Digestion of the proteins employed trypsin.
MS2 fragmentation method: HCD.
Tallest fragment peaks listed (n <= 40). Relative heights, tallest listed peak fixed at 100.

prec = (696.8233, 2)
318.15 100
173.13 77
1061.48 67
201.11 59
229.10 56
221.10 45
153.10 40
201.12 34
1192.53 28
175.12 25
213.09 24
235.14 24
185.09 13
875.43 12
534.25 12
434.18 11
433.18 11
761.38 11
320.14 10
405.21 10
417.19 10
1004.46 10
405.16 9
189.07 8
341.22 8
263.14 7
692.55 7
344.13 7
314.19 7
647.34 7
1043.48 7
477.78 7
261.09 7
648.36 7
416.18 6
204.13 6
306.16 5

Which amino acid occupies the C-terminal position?
Arginine, i.e. R.

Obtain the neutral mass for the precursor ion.
1391.632 Da, obtained as 2 × (m/z − 1.00728).

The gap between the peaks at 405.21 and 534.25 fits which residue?
The difference is 129.04, which corresponds to glutamate (E), residue mass 129.04.

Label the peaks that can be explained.
173.13: a2, 175.12: y1, 201.12: b2, 405.21: y3, 534.25: y4, 647.34: y5, 761.38: y6, 875.43: y7, 1004.46: y8, 1043.48: y9-H2O, 1061.48: y9, 1192.53: y10

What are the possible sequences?
SLMGENNLETER - confident

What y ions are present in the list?
y1, y3, y4, y5, y6, y7, y8, y9 and y10.

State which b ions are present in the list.
b2.